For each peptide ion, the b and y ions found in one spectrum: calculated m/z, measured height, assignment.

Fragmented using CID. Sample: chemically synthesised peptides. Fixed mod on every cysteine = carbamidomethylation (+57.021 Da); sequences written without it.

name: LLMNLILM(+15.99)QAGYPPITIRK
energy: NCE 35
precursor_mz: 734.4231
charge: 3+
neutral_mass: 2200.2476
peak_mz: [227.175, 358.216, 364.245, 412.771, 416.298, 472.259, 494.303, 517.346, 522.814, 558.332, 585.343, 622.362, 630.430, 695.879, 698.427, 727.482, 752.421, 808.963, 811.511, 824.535, 865.505, 922.527, 958.546, 987.599, 988.047, 1028.078, 1044.620, 1086.605, 1157.642, 1214.664, 1377.727]
ab: [20, 20, 20, 170, 20, 30, 40, 50, 60, 40, 70, 60, 40, 80, 190, 120, 290, 400, 50, 80, 190, 190, 40, 50, 1000, 80, 90, 10, 20, 30, 70]
label: ["b2", "b3", "y6++", "y7++", "y3", "b4", "y8++", "y4", "y9++", "y10++", "b5", "y11++", "y5", "y12++", "b6", "y6", "y13++", "y14++", "b7", "y7", "y15++", "y16++", "b8", "y8", "y17++", "b18++", "y9", "b9", "b10", "b11", "b12"]

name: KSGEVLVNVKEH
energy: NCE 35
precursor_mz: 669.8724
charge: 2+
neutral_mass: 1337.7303
peak_mz: [285.119, 357.213, 402.198, 413.214, 414.235, 419.743, 469.277, 501.267, 512.283, 527.816, 533.798, 562.309, 592.338, 605.825, 614.351, 626.326, 713.419, 725.394, 827.462, 838.478, 926.531, 937.547, 1054.625, 1066.589, 1123.611, 1183.668, 1210.643]
ab: [137, 59, 59, 235, 78, 20, 118, 177, 196, 39, 59, 255, 216, 1000, 373, 745, 373, 471, 118, 431, 412, 255, 451, 59, 177, 569, 235]
label: ["y2", "b7++", "b4", "y3", "b8++", "y7++", "y8++", "b5", "y4", "b10++", "y9++", "y10++", "b11++", "y11++", "b6", "y5", "b7", "y6", "b8", "y7", "b9", "y8", "b10", "y9", "y10", "b11", "y11"]

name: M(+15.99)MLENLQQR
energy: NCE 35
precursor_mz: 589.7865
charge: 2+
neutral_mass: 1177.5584
peak_mz: [175.119, 272.664, 279.083, 303.178, 329.685, 392.167, 431.236, 450.749, 516.269, 521.210, 544.320, 635.253, 658.363, 748.337, 787.406, 876.395, 900.490, 1004.454, 1031.530]
ab: [40, 30, 330, 230, 20, 500, 650, 50, 30, 250, 220, 70, 540, 220, 1000, 100, 740, 70, 50]
label: ["y1", "y4++", "b2", "y2", "y5++", "b3", "y3", "y7++", "y8++", "b4", "y4", "b5", "y5", "b6", "y6", "b7", "y7", "b8", "y8"]

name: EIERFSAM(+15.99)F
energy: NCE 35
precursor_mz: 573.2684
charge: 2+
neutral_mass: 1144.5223
peak_mz: [166.086, 243.134, 313.122, 384.159, 471.191, 490.729, 508.747, 528.278, 618.259, 675.346, 762.378, 774.360, 833.415, 903.403, 980.451]
ab: [160, 10, 100, 120, 30, 1000, 20, 20, 20, 30, 40, 30, 70, 40, 540]
label: ["y1", "b2", "y2", "y3", "y4", "b8++", "y8++", "b4", "y5", "b5", "b6", "y6", "b7", "y7", "b8"]

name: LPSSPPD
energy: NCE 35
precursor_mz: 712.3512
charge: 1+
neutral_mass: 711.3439
peak_mz: [231.098, 328.150, 385.208, 415.182, 482.261, 579.314, 599.267]
ab: [130, 1000, 30, 100, 70, 10, 100]
label: ["y2", "y3", "b4", "y4", "b5", "b6", "y6"]

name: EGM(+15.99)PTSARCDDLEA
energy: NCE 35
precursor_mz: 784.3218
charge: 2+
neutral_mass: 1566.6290
peak_mz: [332.182, 334.107, 447.209, 532.207, 561.221, 617.772, 619.239, 675.277, 690.276, 691.290, 722.266, 739.798, 846.377, 878.367, 949.404, 1036.436, 1121.435, 1137.484, 1234.537, 1236.462, 1349.546]
ab: [30, 60, 20, 20, 20, 240, 80, 330, 50, 190, 320, 1000, 40, 100, 70, 140, 60, 30, 370, 90, 140]
label: ["y3", "b3", "y4", "b5", "b10++", "y11++", "b6", "b12++", "b7", "y12++", "y6", "b13++", "b8", "y7", "y8", "y9", "b10", "y10", "y11", "b11", "b12"]

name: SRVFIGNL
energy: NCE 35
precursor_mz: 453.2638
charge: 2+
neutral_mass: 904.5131
peak_mz: [132.102, 244.140, 245.642, 246.145, 303.166, 330.695, 343.209, 387.716, 409.748, 416.250, 490.277, 563.319, 603.361, 660.383, 662.387, 774.426]
ab: [70, 90, 10, 120, 510, 10, 70, 490, 80, 290, 320, 50, 1000, 240, 160, 530]
label: ["y1", "b2", "b4++", "y2", "y3", "b6++", "b3", "b7++", "y7++", "y4", "b4", "y5", "b5", "b6", "y6", "b7"]

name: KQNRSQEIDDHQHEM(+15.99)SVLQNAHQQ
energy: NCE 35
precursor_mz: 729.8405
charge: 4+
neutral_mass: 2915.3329
peak_mz: [257.161, 275.135, 363.170, 371.701, 412.194, 419.712, 436.223, 451.216, 483.231, 492.765, 493.903, 527.305, 539.589, 550.278, 568.262, 582.603, 586.280, 597.274, 606.604, 607.792, 614.337, 631.615, 650.801, 676.321, 682.641, 693.648, 719.331, 731.343, 740.350, 742.395, 768.342, 774.029, 783.360, 797.352, 808.880, 812.044, 835.723, 838.417, 849.386, 851.889, 871.438, 873.401, 881.409, 887.400, 909.403, 924.095, 930.087, 937.485, 946.919, 966.916, 984.522, 990.435, 1023.458, 1024.517, 1039.969, 1087.980, 1096.511, 1099.549, 1160.540, 1171.552, 1214.576, 1253.080, 1300.595]
ab: [40, 20, 20, 20, 90, 30, 40, 20, 60, 60, 20, 10, 60, 80, 20, 210, 10, 160, 20, 130, 20, 190, 50, 120, 90, 1000, 40, 40, 90, 10, 30, 190, 20, 20, 180, 40, 240, 430, 20, 190, 50, 110, 210, 80, 130, 200, 320, 40, 30, 100, 20, 40, 50, 90, 140, 30, 80, 40, 30, 30, 30, 50, 10]
label: ["b2", "y2", "y6++", "b6++", "y3", "y7++", "b7++", "b11+++", "y4", "b8++", "b12+++", "b4", "b13+++", "b9++", "y14+++", "b14+++", "y10++", "y5", "y15+++", "b10++", "b5", "b15+++", "y11++", "b11++", "y17+++", "b17+++", "y12++", "b18+++", "b12++", "b6", "y19+++", "b19+++", "y13++", "y20+++", "b13++", "b20+++", "b21+++", "y7", "y21+++", "y14++", "b7", "b14++", "b22+++", "y22+++", "y15++", "b23+++", "y23+++", "y8", "b15++", "y16++", "b8", "b16++", "y17++", "y9", "b17++", "y18++", "b18++", "b9", "b19++", "y10", "b10", "b21++", "y11"]

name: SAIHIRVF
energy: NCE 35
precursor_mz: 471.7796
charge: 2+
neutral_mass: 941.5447
peak_mz: [159.076, 166.086, 261.655, 265.155, 272.160, 336.203, 339.706, 389.240, 392.745, 409.219, 421.256, 428.264, 522.303, 534.340, 671.399, 678.405, 777.473, 784.483]
ab: [30, 30, 150, 30, 40, 1000, 280, 400, 630, 190, 280, 100, 100, 550, 510, 70, 20, 60]
label: ["b2", "y1", "b5++", "y2", "b3", "y5++", "b6++", "b7++", "y6++", "b4", "y3", "y7++", "b5", "y4", "y5", "b6", "b7", "y6"]

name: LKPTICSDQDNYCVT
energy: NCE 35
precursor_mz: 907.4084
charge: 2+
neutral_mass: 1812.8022
peak_mz: [339.239, 379.165, 440.287, 522.263, 542.228, 553.371, 636.798, 656.271, 713.401, 718.330, 771.298, 798.345, 800.433, 847.879, 850.866, 899.356, 915.460, 1014.383, 1043.519, 1101.415, 1158.546, 1261.446, 1272.589, 1374.530, 1435.652, 1475.578, 1572.630, 1595.683]
ab: [20, 120, 110, 10, 50, 160, 50, 70, 180, 150, 50, 230, 90, 1000, 30, 30, 190, 70, 210, 90, 350, 300, 220, 70, 710, 60, 940, 90]
label: ["b3", "y3", "b4", "b9++", "y4", "b5", "b11++", "y5", "b6", "b12++", "y6", "b13++", "b7", "b14++", "y14++", "y7", "b8", "y8", "b9", "y9", "b10", "y10", "b11", "y11", "b12", "y12", "y13", "b13"]

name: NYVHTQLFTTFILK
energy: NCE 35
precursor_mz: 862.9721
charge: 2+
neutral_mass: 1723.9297
peak_mz: [260.197, 278.114, 373.281, 377.182, 428.719, 435.260, 502.253, 514.241, 520.349, 555.832, 603.301, 606.355, 615.289, 621.397, 674.885, 676.835, 722.445, 724.419, 733.377, 743.347, 789.919, 856.431, 869.513, 982.597, 1003.500, 1104.547, 1110.656, 1205.595, 1211.703, 1348.762, 1352.663, 1447.831, 1465.747, 1578.832]
ab: [50, 70, 60, 170, 20, 10, 20, 210, 80, 10, 40, 20, 160, 100, 1000, 90, 150, 610, 530, 130, 30, 90, 120, 200, 90, 40, 240, 20, 370, 240, 40, 40, 60, 20]
label: ["y2", "b2", "y3", "b3", "b7++", "y7++", "b8++", "b4", "y4", "y9++", "b10++", "y10++", "b5", "y5", "y11++", "b11++", "y6", "y12++", "b12++", "b6", "b13++", "b7", "y7", "y8", "b8", "b9", "y9", "b10", "y10", "y11", "b11", "y12", "b12", "b13"]

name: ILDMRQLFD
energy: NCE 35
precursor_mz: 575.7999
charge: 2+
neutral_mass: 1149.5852
peak_mz: [227.175, 281.113, 342.202, 394.197, 435.747, 462.716, 473.243, 509.281, 519.258, 522.256, 629.344, 678.357, 757.403, 809.397, 870.487, 924.424, 1017.555, 1037.508]
ab: [140, 340, 80, 30, 110, 50, 40, 1000, 250, 110, 80, 90, 130, 130, 790, 810, 50, 60]
label: ["b2", "y2", "b3", "y3", "b7++", "y7++", "b4", "b8++", "y8++", "y4", "b5", "y5", "b6", "y6", "b7", "y7", "b8", "y8"]

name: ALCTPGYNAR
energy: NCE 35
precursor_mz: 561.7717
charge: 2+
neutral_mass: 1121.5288
peak_mz: [175.119, 185.128, 246.156, 339.172, 345.159, 360.199, 446.207, 469.711, 523.262, 526.253, 543.260, 580.284, 600.281, 677.337, 763.344, 778.384, 877.387, 938.415, 948.424]
ab: [10, 40, 10, 20, 210, 50, 240, 800, 20, 60, 140, 30, 10, 1000, 30, 480, 10, 170, 20]
label: ["y1", "b2", "y2", "y6++", "b3", "y3", "b4", "y8++", "y4", "y9++", "b5", "y5", "b6", "y6", "b7", "y7", "b8", "y8", "b9"]

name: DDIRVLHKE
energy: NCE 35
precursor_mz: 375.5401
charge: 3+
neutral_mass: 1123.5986
peak_mz: [148.060, 207.111, 231.061, 250.627, 263.653, 276.155, 300.161, 313.187, 344.145, 356.703, 391.238, 413.214, 425.233, 447.780, 489.280, 500.246, 505.293, 526.298, 599.315, 625.367, 712.399]
ab: [10, 60, 170, 40, 30, 60, 40, 30, 20, 100, 210, 270, 30, 1000, 260, 60, 230, 50, 100, 20, 20]
label: ["y1", "y3++", "b2", "b4++", "y4++", "y2", "b5++", "y5++", "b3", "b6++", "y6++", "y3", "b7++", "y7++", "b8++", "b4", "y8++", "y4", "b5", "y5", "b6"]